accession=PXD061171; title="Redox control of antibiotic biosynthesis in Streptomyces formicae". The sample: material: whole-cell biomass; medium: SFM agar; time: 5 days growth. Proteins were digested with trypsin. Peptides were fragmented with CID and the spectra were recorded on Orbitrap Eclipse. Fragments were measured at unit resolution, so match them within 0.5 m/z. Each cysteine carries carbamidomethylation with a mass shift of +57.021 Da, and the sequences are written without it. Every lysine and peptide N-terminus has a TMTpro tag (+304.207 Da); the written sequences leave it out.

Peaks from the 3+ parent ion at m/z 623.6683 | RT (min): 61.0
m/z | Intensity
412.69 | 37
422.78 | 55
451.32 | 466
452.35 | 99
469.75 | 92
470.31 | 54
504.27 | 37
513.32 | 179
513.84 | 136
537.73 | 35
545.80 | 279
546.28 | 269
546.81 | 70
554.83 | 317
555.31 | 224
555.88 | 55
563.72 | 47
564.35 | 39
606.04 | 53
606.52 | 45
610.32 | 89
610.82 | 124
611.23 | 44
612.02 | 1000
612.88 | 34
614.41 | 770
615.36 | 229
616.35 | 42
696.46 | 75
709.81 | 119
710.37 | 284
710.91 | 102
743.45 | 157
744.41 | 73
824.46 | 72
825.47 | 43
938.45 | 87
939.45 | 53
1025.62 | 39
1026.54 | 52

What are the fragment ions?
451.32 y1 +K, 614.41 y2 +Y, 743.45 y3 +E, 422.78 y4++ +T, 696.46 b3 +DLY, 824.46 b5 +GA, 412.69 b5++, 938.45 b6 +N, 469.75 b6++, 1025.62 b7 +S, 513.32 b7++, 563.72 b8++ +T, 709.81 b10++ +EY, 504.27 b7-H2O++, 554.83 b8-H2O++, 452.35 y1 13C, 615.36 y2 13C, 744.41 y3 13C, 825.47 b5 13C, 939.45 b6 13C

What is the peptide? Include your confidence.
{"DLYGANSTEYK": "99%"}

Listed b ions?
b3, b5, b6, b7, b8 and b10.